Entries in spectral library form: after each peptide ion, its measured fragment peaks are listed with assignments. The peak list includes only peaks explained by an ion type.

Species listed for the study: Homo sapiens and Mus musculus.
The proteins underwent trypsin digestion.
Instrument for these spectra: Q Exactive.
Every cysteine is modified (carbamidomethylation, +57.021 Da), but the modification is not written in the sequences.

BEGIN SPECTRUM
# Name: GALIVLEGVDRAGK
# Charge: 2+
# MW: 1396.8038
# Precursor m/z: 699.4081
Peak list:
129.102|71 [y1-18];
130.086|8 [y1-17];
147.113|9 [y1];
185.165|8 [int IV-28];
204.133|8 [y2];
213.159|9 [int IV];
242.149|100 [b3];
327.239|24 [a4];
355.233|46 [b4];
426.308|10 [a5];
431.276|9 [y4];
454.301|27 [b5];
472.758|7 [y9^2+];
522.295|12 [y10^2+];
578.837|11 [y11^2+];
645.369|8 [y6];
702.387|56 [y7];
813.415|12 [y8-18];
831.431|62 [y8];
944.515|88 [y9];
1043.583|77 [y10];
1156.659|12 [y11]
END SPECTRUM
Probability correct: 99%

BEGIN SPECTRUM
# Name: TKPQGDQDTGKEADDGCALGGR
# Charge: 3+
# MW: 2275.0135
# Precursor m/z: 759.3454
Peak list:
185.128|5 [int AL];
186.124|5 [int GK];
198.123|4 [int PQ-28];
212.139|13 [b2-18];
226.119|12 [int PQ];
230.149|25 [b2];
289.160|8 [y3];
398.167|10 [int PQGD];
402.246|7 [y4];
473.283|6 [y5];
526.224|4 [int PQGDQ];
641.253|15 [int PQGDQD];
682.966|56 [y20^3+];
690.335|29 [y7];
703.816|13 [y14^2+];
805.362|23 [y8];
816.347|4 [y16-18^2+];
825.372|4 [y16^2+];
870.396|5 [b8];
882.876|3 [y17^2+];
902.380|4 [b17^2+];
911.388|21 [y18^2+];
920.387|17 [y9];
966.410|3 [y19-18^2+];
966.901|8 [y19-17^2+];
975.419|6 [y19^2+];
991.424|18 [y10];
1014.937|11 [y20-18^2+];
1015.432|16 [y20-17^2+];
1023.944|100 [y20^2+];
1028.458|3 [b10];
1120.464|17 [y11];
1305.584|3 [y13];
1406.637|6 [y14]
END SPECTRUM
Probability correct: 99%

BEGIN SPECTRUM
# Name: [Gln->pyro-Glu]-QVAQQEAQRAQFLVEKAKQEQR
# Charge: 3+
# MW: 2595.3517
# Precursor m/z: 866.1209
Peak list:
303.177|67 [y2];
444.256|43 [y7^2+];
508.779|24 [y8^2+];
560.278|36 [y4];
684.835|41 [b12^2+];
685.338|46 [b12^2+ isotope];
688.376|66 [y5];
759.409|78 [y6];
860.110|42 [precursor-18^3+];
860.450|100 [precursor-17^3+];
887.511|40 [y7];
1016.551|64 [y8];
1019.054|26 [b18^2+];
1019.559|41 [b18^2+ isotope];
1030.057|40 [y17^2+];
1085.574|29 [y18-17^2+];
1094.067|44 [y18^2+];
1115.628|41 [y9];
1221.609|29 [b11];
1368.661|43 [b12]
END SPECTRUM
Probability correct: 99%

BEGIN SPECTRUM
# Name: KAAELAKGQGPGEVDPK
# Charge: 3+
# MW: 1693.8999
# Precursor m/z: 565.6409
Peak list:
129.102|79 [y1-18];
130.086|8 [y1-17];
147.113|19 [y1];
182.128|4 [b2-18];
183.112|3 [b2-17];
200.139|12 [b2];
226.155|13 [y2-18];
244.165|100 [y2];
271.175|3 [b3];
272.124|3 [int AAE];
382.210|3 [b4-18];
400.221|3 [b4];
498.217|8 [int PGEVD];
513.301|4 [b5];
584.340|3 [b6];
619.332|5 [b13^2+];
712.443|3 [b7];
717.370|5 [b15-18^2+];
717.865|5 [b15-17^2+];
726.376|27 [b15^2+];
748.392|3 [y15^2+];
798.395|4 [y8];
983.483|5 [y10];
1182.595|3 [y12]
END SPECTRUM
Probability correct: 99%